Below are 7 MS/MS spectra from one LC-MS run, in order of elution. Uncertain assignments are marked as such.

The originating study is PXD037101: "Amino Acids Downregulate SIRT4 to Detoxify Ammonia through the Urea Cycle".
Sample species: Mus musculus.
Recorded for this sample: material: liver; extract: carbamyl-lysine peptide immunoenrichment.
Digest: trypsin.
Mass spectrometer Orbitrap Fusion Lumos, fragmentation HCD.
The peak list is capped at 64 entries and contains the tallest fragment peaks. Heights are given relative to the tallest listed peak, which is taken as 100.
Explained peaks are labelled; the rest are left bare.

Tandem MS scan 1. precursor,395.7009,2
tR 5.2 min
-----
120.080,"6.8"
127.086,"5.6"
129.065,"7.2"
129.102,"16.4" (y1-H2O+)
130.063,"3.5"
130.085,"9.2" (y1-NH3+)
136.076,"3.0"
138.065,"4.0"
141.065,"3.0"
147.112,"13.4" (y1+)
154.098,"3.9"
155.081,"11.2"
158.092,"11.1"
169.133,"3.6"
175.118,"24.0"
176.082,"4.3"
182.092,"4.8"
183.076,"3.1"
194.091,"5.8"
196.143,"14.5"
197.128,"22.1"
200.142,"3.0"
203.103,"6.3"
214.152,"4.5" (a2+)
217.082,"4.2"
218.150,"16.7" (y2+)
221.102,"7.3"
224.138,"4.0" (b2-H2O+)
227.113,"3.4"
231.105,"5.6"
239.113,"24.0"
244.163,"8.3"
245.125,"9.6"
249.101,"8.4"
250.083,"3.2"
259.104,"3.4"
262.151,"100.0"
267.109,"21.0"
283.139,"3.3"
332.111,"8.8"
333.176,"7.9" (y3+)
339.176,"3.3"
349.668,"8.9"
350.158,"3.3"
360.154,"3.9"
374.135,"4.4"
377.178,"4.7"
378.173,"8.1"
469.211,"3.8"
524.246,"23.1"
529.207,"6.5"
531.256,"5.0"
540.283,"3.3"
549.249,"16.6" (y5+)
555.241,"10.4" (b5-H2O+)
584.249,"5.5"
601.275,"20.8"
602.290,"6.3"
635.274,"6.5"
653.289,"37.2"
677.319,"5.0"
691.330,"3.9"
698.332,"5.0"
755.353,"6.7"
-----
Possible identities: {"QISEDAK": "65%"}

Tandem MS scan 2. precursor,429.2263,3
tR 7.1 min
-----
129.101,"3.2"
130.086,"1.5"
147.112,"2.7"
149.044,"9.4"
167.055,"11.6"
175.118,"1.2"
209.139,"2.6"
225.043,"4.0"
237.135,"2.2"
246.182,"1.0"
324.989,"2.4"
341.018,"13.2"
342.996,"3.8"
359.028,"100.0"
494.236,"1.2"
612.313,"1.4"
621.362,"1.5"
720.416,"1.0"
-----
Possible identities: unknown

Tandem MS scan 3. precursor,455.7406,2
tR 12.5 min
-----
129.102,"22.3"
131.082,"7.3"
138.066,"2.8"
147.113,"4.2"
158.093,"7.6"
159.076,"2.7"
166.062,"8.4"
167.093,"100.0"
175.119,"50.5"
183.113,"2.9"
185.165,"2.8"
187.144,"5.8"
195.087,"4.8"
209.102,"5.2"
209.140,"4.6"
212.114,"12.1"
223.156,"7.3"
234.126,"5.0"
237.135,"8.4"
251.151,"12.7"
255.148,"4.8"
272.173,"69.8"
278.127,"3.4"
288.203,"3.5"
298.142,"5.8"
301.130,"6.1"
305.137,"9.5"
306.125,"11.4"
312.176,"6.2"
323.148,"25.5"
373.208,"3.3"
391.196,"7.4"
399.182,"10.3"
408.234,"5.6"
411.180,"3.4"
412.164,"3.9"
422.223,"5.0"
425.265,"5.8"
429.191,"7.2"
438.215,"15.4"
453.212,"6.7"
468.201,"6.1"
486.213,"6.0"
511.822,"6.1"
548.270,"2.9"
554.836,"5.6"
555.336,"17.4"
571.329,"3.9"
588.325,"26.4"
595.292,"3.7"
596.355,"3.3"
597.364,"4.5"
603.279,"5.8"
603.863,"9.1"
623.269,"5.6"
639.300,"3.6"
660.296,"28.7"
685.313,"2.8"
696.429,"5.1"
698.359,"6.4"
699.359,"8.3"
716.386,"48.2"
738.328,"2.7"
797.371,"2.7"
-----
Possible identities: not identified

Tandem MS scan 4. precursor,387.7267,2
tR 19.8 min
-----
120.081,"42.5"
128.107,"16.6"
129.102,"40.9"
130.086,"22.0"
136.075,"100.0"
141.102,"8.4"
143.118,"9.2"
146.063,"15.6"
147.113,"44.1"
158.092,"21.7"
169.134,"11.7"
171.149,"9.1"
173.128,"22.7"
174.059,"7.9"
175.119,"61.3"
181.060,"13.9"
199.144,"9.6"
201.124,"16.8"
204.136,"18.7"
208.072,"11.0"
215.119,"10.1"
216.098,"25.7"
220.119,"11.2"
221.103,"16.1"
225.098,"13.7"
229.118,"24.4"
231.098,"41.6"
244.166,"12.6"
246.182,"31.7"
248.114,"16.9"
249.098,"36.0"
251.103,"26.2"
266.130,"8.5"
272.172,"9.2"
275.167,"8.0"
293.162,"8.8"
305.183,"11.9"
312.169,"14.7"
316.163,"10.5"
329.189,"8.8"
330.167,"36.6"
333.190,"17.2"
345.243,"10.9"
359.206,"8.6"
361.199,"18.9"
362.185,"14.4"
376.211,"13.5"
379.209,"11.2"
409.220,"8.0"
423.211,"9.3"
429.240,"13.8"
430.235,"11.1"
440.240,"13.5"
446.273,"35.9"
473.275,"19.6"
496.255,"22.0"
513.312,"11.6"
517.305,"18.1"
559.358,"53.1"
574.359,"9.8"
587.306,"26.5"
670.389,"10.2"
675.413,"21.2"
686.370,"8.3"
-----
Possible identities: unidentified

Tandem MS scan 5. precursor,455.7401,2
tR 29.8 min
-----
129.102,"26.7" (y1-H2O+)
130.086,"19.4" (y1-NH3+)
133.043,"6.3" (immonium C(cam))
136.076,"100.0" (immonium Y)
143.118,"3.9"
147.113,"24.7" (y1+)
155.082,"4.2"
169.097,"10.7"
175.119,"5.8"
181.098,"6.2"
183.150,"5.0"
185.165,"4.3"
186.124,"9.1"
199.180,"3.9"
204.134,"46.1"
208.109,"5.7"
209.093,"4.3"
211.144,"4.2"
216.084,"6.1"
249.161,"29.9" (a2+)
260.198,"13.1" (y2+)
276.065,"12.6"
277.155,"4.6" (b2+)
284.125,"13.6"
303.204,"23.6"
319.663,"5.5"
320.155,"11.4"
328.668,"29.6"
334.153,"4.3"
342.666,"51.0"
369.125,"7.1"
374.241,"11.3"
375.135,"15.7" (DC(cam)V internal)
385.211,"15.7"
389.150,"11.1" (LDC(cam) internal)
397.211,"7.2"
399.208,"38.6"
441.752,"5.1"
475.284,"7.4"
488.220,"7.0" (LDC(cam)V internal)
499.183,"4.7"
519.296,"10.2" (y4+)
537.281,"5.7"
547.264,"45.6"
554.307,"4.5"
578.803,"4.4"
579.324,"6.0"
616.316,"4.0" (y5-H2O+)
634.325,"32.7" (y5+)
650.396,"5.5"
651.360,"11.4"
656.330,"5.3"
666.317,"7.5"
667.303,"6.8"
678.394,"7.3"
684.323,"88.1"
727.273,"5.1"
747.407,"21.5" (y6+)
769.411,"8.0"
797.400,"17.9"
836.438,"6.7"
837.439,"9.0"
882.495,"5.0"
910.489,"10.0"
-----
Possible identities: {"YLDC(cam)VIK": "90%"}
PTMs: carbamidomethylation on C4
Formula: C41H67N9O12S
Bond coverage: 5 of 6

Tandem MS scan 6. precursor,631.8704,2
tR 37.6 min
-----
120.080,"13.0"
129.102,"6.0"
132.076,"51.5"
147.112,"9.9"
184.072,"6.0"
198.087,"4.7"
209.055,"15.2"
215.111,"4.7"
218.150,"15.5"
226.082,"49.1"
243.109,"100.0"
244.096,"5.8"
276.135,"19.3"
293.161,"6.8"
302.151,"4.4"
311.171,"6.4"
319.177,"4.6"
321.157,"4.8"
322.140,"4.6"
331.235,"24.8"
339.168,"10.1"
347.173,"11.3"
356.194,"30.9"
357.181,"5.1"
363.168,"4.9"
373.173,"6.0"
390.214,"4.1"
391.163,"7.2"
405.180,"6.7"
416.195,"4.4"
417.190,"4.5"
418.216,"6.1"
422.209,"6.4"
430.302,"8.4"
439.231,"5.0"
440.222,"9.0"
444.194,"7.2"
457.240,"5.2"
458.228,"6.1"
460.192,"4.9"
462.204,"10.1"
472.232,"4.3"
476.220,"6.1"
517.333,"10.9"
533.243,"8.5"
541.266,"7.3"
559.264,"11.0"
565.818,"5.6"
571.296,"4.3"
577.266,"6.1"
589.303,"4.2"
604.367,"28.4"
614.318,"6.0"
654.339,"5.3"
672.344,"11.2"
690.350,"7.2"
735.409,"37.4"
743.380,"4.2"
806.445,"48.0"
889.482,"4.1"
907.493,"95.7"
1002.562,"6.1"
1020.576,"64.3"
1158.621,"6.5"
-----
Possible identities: no confident match
A peptide near this m/z would explain some peaks: NQLTAMSSVLAK, 2+, precursor 631.84. Ions: y1+ 147.112, y2+ 218.150, b2+ 243.109, y3+ 331.235, b3+ 356.194, y4+ 430.302, b4+ 457.240, y5+ 517.333, y6+ 604.367, y7+ 735.409, y8+ 806.445, y9+ 907.493, y10+ 1020.576

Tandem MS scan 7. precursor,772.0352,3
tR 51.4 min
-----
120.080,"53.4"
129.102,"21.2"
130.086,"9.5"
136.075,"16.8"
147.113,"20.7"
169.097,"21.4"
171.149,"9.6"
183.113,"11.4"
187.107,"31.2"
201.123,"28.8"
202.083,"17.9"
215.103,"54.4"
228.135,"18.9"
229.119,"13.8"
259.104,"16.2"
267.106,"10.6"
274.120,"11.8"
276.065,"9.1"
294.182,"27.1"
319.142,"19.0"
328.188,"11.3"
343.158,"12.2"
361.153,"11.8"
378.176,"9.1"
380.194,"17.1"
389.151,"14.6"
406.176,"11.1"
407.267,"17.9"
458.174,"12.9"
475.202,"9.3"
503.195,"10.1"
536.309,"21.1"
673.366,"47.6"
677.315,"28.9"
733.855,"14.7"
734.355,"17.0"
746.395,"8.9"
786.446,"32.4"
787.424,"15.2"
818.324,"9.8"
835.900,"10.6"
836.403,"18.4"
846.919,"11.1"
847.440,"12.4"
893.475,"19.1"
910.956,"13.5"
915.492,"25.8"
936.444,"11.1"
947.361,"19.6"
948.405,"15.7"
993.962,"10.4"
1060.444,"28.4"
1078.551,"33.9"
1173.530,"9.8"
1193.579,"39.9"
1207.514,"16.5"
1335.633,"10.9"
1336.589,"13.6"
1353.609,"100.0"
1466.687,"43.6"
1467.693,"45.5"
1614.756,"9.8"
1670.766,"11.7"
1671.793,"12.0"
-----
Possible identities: none found
A peptide near this m/z would explain some peaks: VDLNSNGFIC(cam)DYELHELFK, 3+, precursor 771.70. Ions: y1+ 147.113, b2+ 215.103, y2+ 294.182, b3+ 328.188, y3+ 407.267, y4+ 536.309, y5+ 673.366, y6+ 786.446, y7+ 915.492, y8+ 1078.551, y9+ 1193.579, y10+ 1353.609